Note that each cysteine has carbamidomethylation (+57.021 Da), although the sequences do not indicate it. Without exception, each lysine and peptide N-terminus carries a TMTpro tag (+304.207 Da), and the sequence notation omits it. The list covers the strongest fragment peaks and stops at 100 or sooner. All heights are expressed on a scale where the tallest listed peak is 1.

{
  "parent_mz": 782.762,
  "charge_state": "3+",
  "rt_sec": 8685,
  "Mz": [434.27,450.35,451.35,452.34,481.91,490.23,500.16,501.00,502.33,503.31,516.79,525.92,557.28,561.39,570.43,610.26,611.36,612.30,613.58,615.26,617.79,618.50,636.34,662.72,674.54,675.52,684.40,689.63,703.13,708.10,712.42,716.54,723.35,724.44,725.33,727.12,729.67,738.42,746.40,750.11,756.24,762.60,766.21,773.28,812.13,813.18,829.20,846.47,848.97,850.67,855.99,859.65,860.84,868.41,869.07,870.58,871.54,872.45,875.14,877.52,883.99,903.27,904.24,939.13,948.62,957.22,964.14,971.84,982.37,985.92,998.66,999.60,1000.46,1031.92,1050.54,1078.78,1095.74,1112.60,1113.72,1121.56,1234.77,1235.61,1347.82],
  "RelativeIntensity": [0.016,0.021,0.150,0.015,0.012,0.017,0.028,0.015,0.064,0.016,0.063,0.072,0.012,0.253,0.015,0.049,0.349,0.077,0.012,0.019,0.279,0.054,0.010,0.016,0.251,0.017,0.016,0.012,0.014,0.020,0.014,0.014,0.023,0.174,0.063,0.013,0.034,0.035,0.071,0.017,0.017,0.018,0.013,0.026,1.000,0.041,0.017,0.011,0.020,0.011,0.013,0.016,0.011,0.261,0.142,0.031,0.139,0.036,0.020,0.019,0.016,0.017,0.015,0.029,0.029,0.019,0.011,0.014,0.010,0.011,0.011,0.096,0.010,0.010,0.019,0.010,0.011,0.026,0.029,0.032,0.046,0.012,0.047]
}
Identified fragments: y_1 +K 451.35, y_2 +C 611.36, y_3 +L 724.44, y_4 +F 871.54, y_5 +Q 999.60, y_6 +L 1112.60, b_8^2 525.92, b_9 +A 1121.56, b_9^2 561.39, b_10 +I 1234.77, b_10^2 617.79, b_11 +L 1347.82, b_11^2 674.54, b_12^2 +Q 738.42, b_13^2 +F 812.13, b_14^2 +L 868.41, b_8-H2O^2 516.79, y_1 13C 452.34, y_2 13C 612.30, y_3 13C 725.33, y_4 13C 872.45, y_5 13C 1000.46, b_10 13C 1235.61
Top hit: EVCGAGTAAILQFLCK
Estimated probability: 0.99
Elemental formula: C91[13C]14H174N22[15N]4O29S2 | Calculated mass: 2345.2733 Da | Explained intensity: 72% | Bonds covered: 8 of 15 | Organism: Homo sapiens | Precursor neutral mass: 2345.264 Da | Residues the ladder does not order: E1-A8

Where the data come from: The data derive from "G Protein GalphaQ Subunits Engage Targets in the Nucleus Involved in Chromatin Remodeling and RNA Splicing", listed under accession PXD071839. Organism of origin: Homo sapiens. The sample: strain: HEK293A; material: cells; extract: streptavidin pulldown of biotinylated proteins; multiplexed conditions: Galphaq(Q209L)-TurboID, Galphaq(wild type)-TurboID, TurboID-CaaX control. The proteins had been digested by trypsin. How were the spectra acquired? On Orbitrap Fusion, using CID. Fragment m/z values are accurate only to about 0.5.